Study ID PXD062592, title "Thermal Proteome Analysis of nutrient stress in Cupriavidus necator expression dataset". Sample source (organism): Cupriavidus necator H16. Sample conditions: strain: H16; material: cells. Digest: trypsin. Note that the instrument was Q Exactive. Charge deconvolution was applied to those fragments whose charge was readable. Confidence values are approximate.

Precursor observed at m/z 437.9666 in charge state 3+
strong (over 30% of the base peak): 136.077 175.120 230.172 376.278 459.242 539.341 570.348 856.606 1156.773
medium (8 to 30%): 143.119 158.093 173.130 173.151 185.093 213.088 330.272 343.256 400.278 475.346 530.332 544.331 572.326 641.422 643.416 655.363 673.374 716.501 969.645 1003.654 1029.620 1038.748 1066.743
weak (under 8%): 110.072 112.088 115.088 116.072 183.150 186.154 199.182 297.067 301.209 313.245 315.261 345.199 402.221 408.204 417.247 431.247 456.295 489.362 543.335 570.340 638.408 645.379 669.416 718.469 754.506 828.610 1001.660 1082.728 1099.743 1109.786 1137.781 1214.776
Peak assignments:
| m/z | ion |
|---|---|
| 230.172 | whole tag |
| 175.120 | y1 |
| 856.606 | b4 |
| 1066.743 | b6 |
| 969.645 | y7 |
| 400.278 | b2 |
| 1038.748 | a6 |
| 158.093 | y1-NH3 |
| 343.256 | b1 |
| 112.088 | immonium R-NH3 |
| 828.610 | a4 |
| 315.261 | a1 |
| 1137.781 | b7 |
| 456.295 | y4 |
| 1109.786 | a7 |
Top candidate: [TMT6plex]-LGVK[TMT6plex]PLAR (95%)
Mods: a TMT 6/10/11-plex tag on the N-terminus and a TMT 6/10/11-plex tag on K4
Formula: C55[13C]8H112N14[15N]2O13
Precursor mass error: -1.8 ppm
Explained intensity: 29%
Backbone bonds with an ion: 5 of 7
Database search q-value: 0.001
Neutral mass: 1310.878 Da